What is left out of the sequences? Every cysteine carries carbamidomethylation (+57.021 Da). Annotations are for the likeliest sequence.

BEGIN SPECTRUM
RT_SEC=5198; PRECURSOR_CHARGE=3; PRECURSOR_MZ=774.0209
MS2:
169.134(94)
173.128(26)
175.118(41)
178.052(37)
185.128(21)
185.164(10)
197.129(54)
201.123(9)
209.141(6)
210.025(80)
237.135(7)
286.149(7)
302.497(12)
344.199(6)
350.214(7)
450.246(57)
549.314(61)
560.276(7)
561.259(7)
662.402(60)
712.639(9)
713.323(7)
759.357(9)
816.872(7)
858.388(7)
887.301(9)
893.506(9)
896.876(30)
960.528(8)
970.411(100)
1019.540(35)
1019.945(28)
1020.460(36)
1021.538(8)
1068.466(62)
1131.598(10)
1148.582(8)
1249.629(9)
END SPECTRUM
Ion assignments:
175.118  y1
450.246  y3
549.314  y4
662.402  y5
1019.540  y9
1148.582  y10
1249.629  y11
759.357  y13++
896.876  y15++
970.411  y16++
1019.945  y17++
1068.466  y18++
185.128  b2
286.149  y2-NH3
169.134  PV-CO internal
197.129  PV internal
344.199  PVF internal
Candidates, best first: {"ALPVFCDMDTEGGGWLVFQR plus a sodium ion in place of a proton (+21.982 Da), site not determined": "90%"}
From protein: Ficolin-3 (FCN3, O75636)
Measured neutral mass: 2319.041 Da

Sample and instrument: The sample was prepared from Homo sapiens. Recorded for this sample: material: depleted plasma; treatment: adalimumab; clinical group: axial spondyloarthritis, non-responder. The digest was prepared with trypsin. The measurements were made on Q Exactive HF.